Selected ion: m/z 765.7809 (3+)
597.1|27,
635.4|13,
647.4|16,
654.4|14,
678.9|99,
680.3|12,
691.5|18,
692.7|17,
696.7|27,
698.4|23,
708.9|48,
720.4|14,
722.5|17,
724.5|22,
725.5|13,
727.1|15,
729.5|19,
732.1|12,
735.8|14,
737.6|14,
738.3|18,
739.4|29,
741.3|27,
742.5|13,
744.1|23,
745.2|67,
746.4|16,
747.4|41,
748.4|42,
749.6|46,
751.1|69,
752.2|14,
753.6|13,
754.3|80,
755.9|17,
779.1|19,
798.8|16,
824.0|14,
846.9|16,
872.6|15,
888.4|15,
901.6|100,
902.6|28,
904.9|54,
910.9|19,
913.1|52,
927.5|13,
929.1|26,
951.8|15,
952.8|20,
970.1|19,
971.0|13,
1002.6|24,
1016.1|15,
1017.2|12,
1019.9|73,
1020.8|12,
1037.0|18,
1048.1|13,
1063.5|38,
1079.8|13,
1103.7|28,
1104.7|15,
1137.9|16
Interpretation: [Carbamidomethyl]-LSVDLRPLKITTPLTDQTVK
Confidence: 80%
Other contenders: none of these 20%
Precursor neutral mass: 2294.321 Da
Fragment ions: {"y8": 901.6, "y18(2+)": 1019.9, "y19(2+)": 1063.5, "y10": 1103.7, "y8 isotope": 902.6, "b10(2+)": 597.1, "y9": 1002.6, "y17(2+)": 970.1, "y13(2+)": 729.5, "y6": 691.5, "b11(2+) or y17(3+)": 647.4, "y10 isotope": 1104.7, "b9": 1079.8}

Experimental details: Species: Mus musculus. Sample details: strain: C57BL/6J; material: soleus muscle; treatment: hypergravity. Peptides were produced with trypsin as the protease. The instrument was LTQ Orbitrap Elite. Fragment tolerance: 0.5 m/z.